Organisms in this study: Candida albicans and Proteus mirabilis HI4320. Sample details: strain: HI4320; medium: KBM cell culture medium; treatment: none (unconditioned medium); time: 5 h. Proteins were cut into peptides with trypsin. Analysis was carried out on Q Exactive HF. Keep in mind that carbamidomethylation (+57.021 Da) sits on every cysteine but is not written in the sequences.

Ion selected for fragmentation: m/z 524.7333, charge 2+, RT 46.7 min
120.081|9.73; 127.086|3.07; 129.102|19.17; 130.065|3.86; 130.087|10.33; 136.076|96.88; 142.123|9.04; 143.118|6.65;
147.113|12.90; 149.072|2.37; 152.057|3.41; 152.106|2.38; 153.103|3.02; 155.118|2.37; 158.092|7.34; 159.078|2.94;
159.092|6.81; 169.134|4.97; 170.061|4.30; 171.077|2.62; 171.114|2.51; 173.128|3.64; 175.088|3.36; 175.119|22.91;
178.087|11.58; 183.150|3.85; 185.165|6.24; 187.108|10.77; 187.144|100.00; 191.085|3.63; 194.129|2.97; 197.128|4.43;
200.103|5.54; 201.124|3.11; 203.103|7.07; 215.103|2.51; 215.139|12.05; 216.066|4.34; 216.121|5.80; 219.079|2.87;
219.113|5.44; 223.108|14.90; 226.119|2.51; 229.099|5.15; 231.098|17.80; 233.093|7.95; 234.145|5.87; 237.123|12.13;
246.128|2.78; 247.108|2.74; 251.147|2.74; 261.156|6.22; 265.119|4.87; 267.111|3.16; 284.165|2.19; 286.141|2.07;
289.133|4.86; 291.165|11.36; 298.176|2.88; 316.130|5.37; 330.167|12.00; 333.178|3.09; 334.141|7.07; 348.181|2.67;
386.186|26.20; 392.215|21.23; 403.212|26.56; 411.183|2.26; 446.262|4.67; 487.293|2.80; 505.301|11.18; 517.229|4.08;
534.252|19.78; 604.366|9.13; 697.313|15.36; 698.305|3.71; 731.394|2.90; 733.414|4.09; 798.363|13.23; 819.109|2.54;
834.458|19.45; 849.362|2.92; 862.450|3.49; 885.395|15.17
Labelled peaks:
ion	m/z
y1 +R	175.119
y3 +PM	403.212
y4 +M	534.252
y5 +Y	697.313
y6 +T	798.363
y7 +S	885.395
y1-NH3	158.092
y2-NH3	289.133
y3-NH3	386.186
y4-NH3	517.229
b2-H2O	233.093
b3-H2O	334.141
a2	223.108
immonium Y	136.076
Possible identities:
1. YSTYMPMR (99%)
PTMs: none
Chemical formula: C46H69N11O13S2
Precursor error: +0.3 ppm
Explained intensity: 36%
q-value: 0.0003
Observed mass: 1047.452 Da
Residues whose order the peaks leave open: P6-M7
Probable second peptide in the scan: TITEVLTGSK, charge 2, m/z 524.80; its peaks: y1 147.113, b2 215.139, y2 234.145, y3 291.165, y4 392.215, y5 505.301, y6 604.366, y7 733.414, y8 834.458